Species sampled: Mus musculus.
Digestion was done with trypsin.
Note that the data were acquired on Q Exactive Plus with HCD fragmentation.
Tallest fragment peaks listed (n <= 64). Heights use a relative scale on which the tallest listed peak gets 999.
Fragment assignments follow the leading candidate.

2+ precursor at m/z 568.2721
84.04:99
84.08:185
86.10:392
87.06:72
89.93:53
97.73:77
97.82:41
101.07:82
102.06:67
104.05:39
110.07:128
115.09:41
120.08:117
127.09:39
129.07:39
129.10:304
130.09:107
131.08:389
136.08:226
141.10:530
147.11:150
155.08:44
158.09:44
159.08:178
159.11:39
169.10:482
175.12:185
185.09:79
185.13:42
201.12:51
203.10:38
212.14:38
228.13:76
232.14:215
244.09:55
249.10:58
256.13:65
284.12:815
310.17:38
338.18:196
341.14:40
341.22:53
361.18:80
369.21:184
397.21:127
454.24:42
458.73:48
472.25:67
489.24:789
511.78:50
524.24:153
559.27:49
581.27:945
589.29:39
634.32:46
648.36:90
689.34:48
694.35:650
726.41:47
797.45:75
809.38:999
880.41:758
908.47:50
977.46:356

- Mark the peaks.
  * 175.12 = y1
* 232.14 = y2
* 361.18 = y3
* 524.24 = y4
* 581.27 = y5
* 694.35 = y6
* 809.38 = y7
* 880.41 = y8
* 977.46 = y9
* 489.24 = y9++
* 159.08 = b2
* 256.13 = b3
* 158.09 = y1-NH3
* 131.08 = a2
* 228.13 = a3
* 141.10 = internal AP-CO
* 169.10 = internal AP
* 284.12 = internal PAD
* 397.21 = internal PADL
* 84.04 = imm E-H2O
* 86.10 = imm L/I
* 102.06 = imm E
* 136.08 = imm Y

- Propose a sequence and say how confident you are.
  SAPADLGYEGR
Assignment confidence: almost certain, 99%

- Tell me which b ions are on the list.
  b2 and b3.

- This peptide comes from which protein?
  Protein phosphatase 1E (Ppm1e, Q80TL0), residues 532 to 542.